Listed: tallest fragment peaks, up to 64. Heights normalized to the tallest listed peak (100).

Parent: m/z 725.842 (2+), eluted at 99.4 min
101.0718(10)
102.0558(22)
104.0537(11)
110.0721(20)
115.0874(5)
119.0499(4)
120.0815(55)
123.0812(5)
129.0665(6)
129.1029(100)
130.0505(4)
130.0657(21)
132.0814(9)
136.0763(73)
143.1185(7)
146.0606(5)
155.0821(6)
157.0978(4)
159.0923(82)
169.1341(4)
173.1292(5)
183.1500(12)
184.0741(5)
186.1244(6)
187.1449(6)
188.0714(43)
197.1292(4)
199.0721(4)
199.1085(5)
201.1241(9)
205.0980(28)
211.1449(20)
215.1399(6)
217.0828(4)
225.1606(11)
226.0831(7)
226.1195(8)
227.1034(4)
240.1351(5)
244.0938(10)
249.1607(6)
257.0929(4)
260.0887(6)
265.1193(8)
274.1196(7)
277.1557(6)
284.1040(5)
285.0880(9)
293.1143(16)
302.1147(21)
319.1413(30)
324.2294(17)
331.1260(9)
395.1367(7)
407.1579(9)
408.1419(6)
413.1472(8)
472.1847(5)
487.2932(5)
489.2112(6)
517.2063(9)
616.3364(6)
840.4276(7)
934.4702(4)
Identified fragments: imm(E) at 102.0558, imm(Y) at 136.0763, imm(W) at 159.0923, y1+ at 205.0980, int. GAP at 226.1195, int. DGA at 244.0938, int. SDG at 260.0887, b2+ at 274.1196, y2-NH3+ at 302.1147, y2+ at 319.1413, int. PLL at 324.2294, int. SDGA at 331.1260, int. YEN at 407.1579, int. PLLY at 487.2932, a5+ at 489.2112, b5+ at 517.2063, int. PLLYE at 616.3364, b8+ at 840.4276, y7+ at 934.4702
Top candidate: WSDGAPLLYENW
Chance of being right: 90%
Chemical formula: C69H91N15O20 | Bonds covered: 5 of 11 | Protein match: Brevican core protein (Bcan, Q61361) | Species: Mus musculus | Precursor neutral mass: 1449.669 Da

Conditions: This sample is of Mus musculus origin. The peptides were not produced by a protease digestion step. Ions fragmented via HCD.